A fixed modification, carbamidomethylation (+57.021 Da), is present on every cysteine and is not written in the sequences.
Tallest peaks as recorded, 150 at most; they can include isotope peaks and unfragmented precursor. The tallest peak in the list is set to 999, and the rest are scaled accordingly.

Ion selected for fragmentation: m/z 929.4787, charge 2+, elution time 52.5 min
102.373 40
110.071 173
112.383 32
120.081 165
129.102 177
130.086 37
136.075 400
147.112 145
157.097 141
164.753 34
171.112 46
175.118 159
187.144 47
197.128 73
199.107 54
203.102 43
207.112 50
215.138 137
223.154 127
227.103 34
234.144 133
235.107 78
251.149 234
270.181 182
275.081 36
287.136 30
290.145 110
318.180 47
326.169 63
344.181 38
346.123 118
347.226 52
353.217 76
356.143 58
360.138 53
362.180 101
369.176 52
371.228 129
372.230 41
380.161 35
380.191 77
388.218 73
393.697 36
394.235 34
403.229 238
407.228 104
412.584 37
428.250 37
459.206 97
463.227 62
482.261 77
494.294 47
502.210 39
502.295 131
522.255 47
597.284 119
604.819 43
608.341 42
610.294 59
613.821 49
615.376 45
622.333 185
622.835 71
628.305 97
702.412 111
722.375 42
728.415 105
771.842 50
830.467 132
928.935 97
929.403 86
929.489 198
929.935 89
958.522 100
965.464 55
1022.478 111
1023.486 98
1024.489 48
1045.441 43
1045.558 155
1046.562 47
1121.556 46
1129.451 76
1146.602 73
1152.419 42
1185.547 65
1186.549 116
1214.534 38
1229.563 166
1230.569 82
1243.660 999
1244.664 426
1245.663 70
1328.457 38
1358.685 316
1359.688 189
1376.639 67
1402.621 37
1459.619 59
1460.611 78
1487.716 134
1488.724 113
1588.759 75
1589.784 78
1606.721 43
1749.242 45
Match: GVLTEDPTSQQSLVIDR
Conf.: 99%
Mods: none
Elemental formula: C78H132N22O30
Monoisotopic mass: 1856.9480 Da
Share of listed intensity explained: 52%
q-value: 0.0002
Stretches of unproven order: G1-V2
Peak annotations: 175.118 [y1], 290.145 [y2], 403.229 [y3], 502.295 [y4], 615.376 [y5], 702.412 [y6], 830.467 [y7], 958.522 [y8], 1045.558 [y9], 1146.602 [y10], 1243.660 [y11], 622.333 [y11 2+], 1358.685 [y12], 1487.716 [y13], 1588.759 [y14], 157.097 [b2], 270.181 [b3], 371.228 [b4], 613.821 [y11-NH3 2+], 353.217 [b4-H2O], 482.261 [b5-H2O], 597.284 [b6-H2O], 129.102 [a2], 171.112 [internal PT-CO], 187.144 [internal LT-CO], 197.128 [internal LT-H2O], 199.107 [internal PT], 215.138 [internal LT], 326.169 [internal LTE-H2O], 344.181 [internal LTE], 346.123 [internal TED], 428.250 [internal QSLV], 459.206 [internal LTED], 372.230 [b4 M+1], 622.835 [y11 2+ M+1], 1046.562 [y9 M+1], 1244.664 [y11 M+1], 1245.663 [y11 M+2], 1359.688 [y12 M+1], 1488.724 [y13 M+1]

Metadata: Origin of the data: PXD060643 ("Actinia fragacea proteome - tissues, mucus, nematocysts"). Species of origin: Actinia fragacea. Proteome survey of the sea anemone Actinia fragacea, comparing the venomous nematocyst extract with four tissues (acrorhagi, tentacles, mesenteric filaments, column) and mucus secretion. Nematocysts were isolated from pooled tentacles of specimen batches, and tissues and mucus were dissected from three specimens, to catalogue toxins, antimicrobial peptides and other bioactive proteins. Recorded for this sample: material: nematocysts; extract: SDT buffer protein extract, trypsin digest. The peptides come from proteins digested with trypsin. Instrument: Q Exactive HF.